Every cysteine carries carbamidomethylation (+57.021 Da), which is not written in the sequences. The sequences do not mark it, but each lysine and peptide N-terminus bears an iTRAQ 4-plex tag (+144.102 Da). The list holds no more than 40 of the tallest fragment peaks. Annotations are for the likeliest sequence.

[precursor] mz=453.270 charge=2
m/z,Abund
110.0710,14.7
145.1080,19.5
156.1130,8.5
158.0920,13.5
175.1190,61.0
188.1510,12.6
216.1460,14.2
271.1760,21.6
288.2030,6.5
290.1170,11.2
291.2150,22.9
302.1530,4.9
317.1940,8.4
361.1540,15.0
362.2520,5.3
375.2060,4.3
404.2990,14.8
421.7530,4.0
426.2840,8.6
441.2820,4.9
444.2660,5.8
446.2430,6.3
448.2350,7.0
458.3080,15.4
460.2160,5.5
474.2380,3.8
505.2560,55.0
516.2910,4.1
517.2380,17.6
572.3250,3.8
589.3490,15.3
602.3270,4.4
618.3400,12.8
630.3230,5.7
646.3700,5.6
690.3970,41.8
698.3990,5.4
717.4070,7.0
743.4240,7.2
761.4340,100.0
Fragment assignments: 175.1190 -> y1 +R | 288.2030 -> y2 +L | 458.3080 -> y4 +GI | 589.3490 -> y5 +M | 690.3970 -> y6 +T | 216.1460 -> b1 +A | 317.1940 -> b2 +T | 448.2350 -> b3 +M | 505.2560 -> b4 +G | 618.3400 -> b5 +I | 158.0920 -> y1-NH3 | 271.1760 -> y2-NH3 | 441.2820 -> y4-NH3 | 572.3250 -> y5-NH3 | 188.1510 -> a1 | 444.2660 -> prec-H2O++ | 290.1170 -> TMG internal | 302.1530 -> MGI internal | 145.1080 -> intact tag
Matches: {"ATMGILR": "99%"}
Mods: only the fixed ones | Elemental formula: C36[13C]3H72N11[15N]O10S | Explained intensity: 55% | Cleavages seen: 6 of 6 | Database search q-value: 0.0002 | Precursor neutral mass: 904.525 Da | Order taken from the database: none

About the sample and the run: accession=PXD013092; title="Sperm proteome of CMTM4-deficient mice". Taxonomy: Mus musculus. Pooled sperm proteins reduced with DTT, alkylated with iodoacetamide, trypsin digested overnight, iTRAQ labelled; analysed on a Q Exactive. Sample conditions: material: sperm; itraq mix: Cmtm4 knockout and wild type. Protease used: trypsin. Acquisition was done on Q Exactive.